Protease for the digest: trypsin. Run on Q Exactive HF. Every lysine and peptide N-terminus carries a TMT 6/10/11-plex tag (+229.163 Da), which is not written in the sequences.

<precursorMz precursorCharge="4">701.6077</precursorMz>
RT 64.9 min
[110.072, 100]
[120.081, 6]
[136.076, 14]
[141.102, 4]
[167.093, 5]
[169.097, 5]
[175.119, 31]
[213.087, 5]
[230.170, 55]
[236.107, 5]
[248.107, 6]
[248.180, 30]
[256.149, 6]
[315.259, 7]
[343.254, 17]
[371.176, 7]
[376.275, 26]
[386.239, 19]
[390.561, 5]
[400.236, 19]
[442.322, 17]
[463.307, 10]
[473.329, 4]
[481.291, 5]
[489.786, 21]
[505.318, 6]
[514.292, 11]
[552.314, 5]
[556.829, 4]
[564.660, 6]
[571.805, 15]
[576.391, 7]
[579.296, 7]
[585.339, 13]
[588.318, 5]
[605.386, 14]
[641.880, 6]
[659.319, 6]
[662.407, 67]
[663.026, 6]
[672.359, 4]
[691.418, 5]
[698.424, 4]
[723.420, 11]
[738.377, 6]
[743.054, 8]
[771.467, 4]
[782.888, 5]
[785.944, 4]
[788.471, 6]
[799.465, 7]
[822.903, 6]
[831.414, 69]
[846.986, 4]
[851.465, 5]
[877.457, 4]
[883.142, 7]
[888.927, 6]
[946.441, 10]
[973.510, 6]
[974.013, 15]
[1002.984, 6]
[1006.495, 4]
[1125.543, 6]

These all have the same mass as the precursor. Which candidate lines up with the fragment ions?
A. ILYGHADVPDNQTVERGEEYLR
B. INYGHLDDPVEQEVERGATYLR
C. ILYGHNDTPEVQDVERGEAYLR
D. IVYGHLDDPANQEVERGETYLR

D, IVYGHLDDPANQEVERGETYLR. Matching the b and y ions to the spectrum gives 2 for A, 4 for B, 2 for C and 16 for D.

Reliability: confident, 99%
Ion assignments: {"Imm-H": 110.072, "Imm-Y": 136.076, "internal PA-CO": 141.102, "internal PA": 169.097, "y1": 175.119, "internal DP": 213.087, "intact tag": 230.170, "a1": 315.259, "b1": 343.254, "b5²⁺": 400.236, "b2": 442.322, "b7²⁺": 514.292, "y4": 552.314, "b8²⁺": 571.805, "b3": 605.386, "b4": 662.407, "y6": 738.377, "a5": 771.467, "y13²⁺": 782.888, "b5": 799.465, "y14-NH3²⁺": 822.903, "y14²⁺": 831.414, "y7-NH3": 877.457, "y15²⁺": 888.927, "y16²⁺": 946.441, "y17²⁺": 1002.984, "y8-NH3": 1006.495}